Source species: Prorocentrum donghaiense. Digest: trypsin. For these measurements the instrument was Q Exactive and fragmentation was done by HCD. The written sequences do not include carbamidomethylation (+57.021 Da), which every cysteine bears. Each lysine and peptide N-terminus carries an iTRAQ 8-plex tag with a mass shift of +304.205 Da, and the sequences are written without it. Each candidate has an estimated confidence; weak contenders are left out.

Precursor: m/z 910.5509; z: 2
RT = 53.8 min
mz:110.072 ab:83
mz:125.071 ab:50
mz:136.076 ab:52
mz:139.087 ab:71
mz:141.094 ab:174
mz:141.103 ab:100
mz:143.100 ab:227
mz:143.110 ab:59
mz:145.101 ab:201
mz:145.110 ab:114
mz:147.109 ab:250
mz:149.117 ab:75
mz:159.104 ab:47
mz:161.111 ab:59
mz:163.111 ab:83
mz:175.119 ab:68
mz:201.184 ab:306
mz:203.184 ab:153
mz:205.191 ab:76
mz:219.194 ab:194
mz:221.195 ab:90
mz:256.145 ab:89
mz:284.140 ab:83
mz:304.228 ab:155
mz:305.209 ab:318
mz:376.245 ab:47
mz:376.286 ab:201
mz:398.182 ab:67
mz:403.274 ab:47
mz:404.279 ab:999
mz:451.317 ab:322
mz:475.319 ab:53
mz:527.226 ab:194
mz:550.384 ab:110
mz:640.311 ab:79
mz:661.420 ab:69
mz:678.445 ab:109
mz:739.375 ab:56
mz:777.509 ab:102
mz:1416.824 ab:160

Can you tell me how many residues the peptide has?
It contains 10 residues.

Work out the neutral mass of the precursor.
1819.087 Da, i.e. (m/z − 1.00728) × 2.

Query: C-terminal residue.
Lysine [K].

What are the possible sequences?
VPWNEIVQVK (fairly confident)

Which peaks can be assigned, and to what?
whole tag 305.209 | a1 376.286 | internal-PWN 398.182 | b1 404.279 | y1 451.317 | internal-PWNE 527.226 | y2 550.384 | y3-NH3 661.420 | y3 678.445 | internal-PWNEIV 739.375 | y4 777.509